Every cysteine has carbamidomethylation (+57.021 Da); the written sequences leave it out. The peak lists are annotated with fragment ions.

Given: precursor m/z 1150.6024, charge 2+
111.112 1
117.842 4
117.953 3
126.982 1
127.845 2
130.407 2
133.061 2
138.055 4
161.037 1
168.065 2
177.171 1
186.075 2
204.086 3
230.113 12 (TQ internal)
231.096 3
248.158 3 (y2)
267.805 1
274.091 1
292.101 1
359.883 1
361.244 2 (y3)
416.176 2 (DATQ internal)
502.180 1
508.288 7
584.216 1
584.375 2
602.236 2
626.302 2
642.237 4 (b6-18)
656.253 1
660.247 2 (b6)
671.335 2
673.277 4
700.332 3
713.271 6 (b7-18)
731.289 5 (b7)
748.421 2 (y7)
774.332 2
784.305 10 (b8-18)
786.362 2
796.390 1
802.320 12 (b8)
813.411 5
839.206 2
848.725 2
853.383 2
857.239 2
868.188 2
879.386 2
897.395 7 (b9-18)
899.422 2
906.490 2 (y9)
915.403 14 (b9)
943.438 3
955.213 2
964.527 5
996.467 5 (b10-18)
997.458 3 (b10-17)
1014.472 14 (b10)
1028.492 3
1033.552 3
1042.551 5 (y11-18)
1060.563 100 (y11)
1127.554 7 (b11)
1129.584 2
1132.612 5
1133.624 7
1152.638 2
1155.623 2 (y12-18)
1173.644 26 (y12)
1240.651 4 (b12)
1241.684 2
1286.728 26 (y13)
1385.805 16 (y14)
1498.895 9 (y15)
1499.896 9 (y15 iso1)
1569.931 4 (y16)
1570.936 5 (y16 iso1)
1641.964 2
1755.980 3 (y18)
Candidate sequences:
  EDATQDAALVLLPGGTNTTALTK	99%
Mods: none | Calculated monoisotopic mass: 2299.1907 Da | Mass error: -0.2 ppm | Cleavages seen: 12 of 22 | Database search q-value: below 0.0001 | Neutral mass: 2299.190 Da | Order not shown by the fragments: E1-Q5, P13-G14, G15-T16, N17-A20, T22-K23

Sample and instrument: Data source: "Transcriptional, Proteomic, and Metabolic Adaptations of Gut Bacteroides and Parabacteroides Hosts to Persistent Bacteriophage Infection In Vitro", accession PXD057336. Protease used: trypsin. Acquired on Orbitrap Exploris 480 with HCD.